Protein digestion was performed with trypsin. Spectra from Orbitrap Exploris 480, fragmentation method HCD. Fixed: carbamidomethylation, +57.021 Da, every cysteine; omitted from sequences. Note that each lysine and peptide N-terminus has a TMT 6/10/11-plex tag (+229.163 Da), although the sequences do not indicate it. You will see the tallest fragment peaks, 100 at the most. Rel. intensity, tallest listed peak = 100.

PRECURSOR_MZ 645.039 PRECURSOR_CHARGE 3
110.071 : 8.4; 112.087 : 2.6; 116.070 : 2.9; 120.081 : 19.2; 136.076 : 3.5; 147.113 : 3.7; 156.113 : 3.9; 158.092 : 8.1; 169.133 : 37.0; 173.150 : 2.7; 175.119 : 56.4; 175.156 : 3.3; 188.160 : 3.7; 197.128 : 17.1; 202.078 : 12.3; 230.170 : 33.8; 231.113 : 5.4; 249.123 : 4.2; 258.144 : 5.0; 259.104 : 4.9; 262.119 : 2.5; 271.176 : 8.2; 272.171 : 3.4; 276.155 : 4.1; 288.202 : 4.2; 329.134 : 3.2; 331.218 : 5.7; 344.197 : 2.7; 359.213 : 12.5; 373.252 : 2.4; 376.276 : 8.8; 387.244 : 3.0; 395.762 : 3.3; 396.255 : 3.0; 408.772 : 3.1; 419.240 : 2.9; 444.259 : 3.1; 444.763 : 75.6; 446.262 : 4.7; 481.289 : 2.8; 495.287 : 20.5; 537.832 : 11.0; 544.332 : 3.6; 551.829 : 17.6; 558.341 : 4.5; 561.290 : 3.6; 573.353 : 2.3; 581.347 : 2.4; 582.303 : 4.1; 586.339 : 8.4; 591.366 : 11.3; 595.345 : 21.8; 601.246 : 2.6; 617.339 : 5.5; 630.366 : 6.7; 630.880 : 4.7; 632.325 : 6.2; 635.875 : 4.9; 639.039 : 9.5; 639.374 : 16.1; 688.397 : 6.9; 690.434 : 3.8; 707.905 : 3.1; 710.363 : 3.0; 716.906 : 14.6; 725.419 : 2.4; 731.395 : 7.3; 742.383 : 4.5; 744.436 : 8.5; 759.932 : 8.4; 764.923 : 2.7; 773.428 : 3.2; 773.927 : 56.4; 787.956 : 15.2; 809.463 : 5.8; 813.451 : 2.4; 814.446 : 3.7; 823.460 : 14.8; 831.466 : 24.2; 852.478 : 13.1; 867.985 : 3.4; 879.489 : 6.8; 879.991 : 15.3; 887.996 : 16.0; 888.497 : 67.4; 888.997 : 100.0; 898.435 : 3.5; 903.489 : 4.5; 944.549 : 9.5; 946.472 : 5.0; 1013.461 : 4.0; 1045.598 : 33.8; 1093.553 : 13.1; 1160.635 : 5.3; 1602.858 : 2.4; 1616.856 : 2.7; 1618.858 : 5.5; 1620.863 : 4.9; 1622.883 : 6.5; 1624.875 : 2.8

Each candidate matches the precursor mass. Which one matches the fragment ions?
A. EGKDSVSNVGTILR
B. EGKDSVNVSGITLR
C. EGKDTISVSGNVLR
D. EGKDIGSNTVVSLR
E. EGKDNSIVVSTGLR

Answer: C

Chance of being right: 99%
Ions assigned: 112.087 immonium R-NH3 | 158.092 y1-NH3 | 175.119 y1 | 230.170 whole tag | 259.104 internal-SGN | 271.176 y2-NH3 | 288.202 y2 | 331.218 a1 | 359.213 b1 | 444.763 b4++ | 495.287 b5++ | 551.829 b6++ | 558.341 y5 | 586.339 b7-H2O++ | 595.345 b7++ | 635.875 b8-H2O++ | 639.039 p-H2O+++ | 639.374 p-H2O+++ iso1 | 688.397 b9++ | 707.905 b10-H2O++ | 716.906 b10++ | 744.436 y7 | 764.923 b11-H2O++ | 773.927 b11++ | 787.956 y13++ | 813.451 y8-H2O | 814.446 y8-NH3 | 823.460 b12++ | 831.466 y8 | 944.549 y9 | 1045.598 y10 | 1160.635 y11